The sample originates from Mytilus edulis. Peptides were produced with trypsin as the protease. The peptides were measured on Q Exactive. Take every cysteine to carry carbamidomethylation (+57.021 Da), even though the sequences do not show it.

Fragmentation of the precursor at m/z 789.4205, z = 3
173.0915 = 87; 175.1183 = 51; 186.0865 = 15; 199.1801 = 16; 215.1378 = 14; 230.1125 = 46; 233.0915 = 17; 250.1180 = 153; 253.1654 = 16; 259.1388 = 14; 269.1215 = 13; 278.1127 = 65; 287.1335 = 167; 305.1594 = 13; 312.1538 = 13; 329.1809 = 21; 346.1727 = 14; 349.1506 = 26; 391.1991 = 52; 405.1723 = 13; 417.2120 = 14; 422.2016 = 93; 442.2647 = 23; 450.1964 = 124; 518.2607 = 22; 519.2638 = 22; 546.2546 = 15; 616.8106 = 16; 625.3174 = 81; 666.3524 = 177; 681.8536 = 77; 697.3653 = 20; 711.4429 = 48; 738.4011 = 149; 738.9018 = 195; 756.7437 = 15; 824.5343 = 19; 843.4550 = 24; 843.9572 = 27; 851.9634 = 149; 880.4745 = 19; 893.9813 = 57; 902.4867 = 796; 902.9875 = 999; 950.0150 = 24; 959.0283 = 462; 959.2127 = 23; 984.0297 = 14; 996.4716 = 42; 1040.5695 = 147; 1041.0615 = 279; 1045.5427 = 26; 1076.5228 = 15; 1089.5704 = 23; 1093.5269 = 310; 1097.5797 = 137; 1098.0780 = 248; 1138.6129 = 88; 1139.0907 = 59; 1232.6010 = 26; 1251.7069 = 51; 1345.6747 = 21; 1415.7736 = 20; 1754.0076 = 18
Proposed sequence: TANYITQVLLRPGASDVTGSFR (very strong, 99%)
Mods: none; Molecular formula: C104H168N30O33; Intensity explained: 85%; Cleavages seen: 13 of 21; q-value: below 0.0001; Observed mass: 2365.240 Da
Interpreted peaks: [(175.1183, "y1"), (666.3524, "y6"), (391.1991, "y7(2+)"), (996.4716, "y10"), (1093.5269, "y11"), (625.3174, "y12(2+)"), (681.8536, "y13(2+)"), (738.4011, "y14(2+)"), (851.9634, "y16(2+)"), (902.4867, "y17(2+)"), (959.0283, "y18(2+)"), (1040.5695, "y19(2+)"), (1097.5797, "y20(2+)"), (173.0915, "b2"), (287.1335, "b3"), (450.1964, "b4"), (305.1594, "y2-NH3"), (1232.6010, "y12-NH3"), (1345.6747, "y13-NH3"), (843.4550, "y16-NH3(2+)"), (893.9813, "y17-NH3(2+)"), (950.0150, "y18-H2O(2+)"), (269.1215, "b3-H2O"), (546.2546, "b5-NH3"), (259.1388, "a3"), (422.2016, "a4"), (186.0865, "int AN"), (215.1378, "int IT"), (230.1125, "int TQ"), (250.1180, "int NY-CO"), (278.1127, "int NY"), (329.1809, "int TQV"), (349.1506, "int ANY"), (442.2647, "int ITQV"), (738.9018, "y14(2+)+i"), (843.9572, "y16-NH3(2+)+i"), (902.9875, "y17(2+)+i"), (1098.0780, "y20(2+)+i")]